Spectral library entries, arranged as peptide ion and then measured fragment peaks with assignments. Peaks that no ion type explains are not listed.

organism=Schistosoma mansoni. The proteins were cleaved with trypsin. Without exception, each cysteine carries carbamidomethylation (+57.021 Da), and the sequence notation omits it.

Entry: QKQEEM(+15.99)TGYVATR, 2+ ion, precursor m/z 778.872
136.076:9 Y immonium;
158.093:6 y_1-NH3;
175.118:43 y_1;
239.150:74 b_2-H2O;
240.133:38 b_2-NH3;
257.160:10 b_2;
276.166:8 y_2;
330.178:3 y_3-NH3;
347.202:26 y_3;
367.208:4 b_3-H2O;
368.192:15 b_3-NH3;
385.218:15 b_3;
446.275:14 y_4;
497.237:12 b_4-NH3;
609.337:9 y_5;
666.355:52 y_6;
682.840:7 y_12-CH4SO(2+);
714.845:3 y_12(2+);
767.403:56 y_7;
769.871:13 parent-H2O(2+);
850.442:58 y_8-CH4SO;
914.438:16 y_8;
979.486:71 y_9-CH4SO;
1043.478:15 y_9;
1108.525:80 y_10-CH4SO;
1172.523:12 y_10;
1236.581:100 y_11-CH4SO;
1282.567:13 y_11-H2O;
1300.580:18 y_11
Est. probability: 99%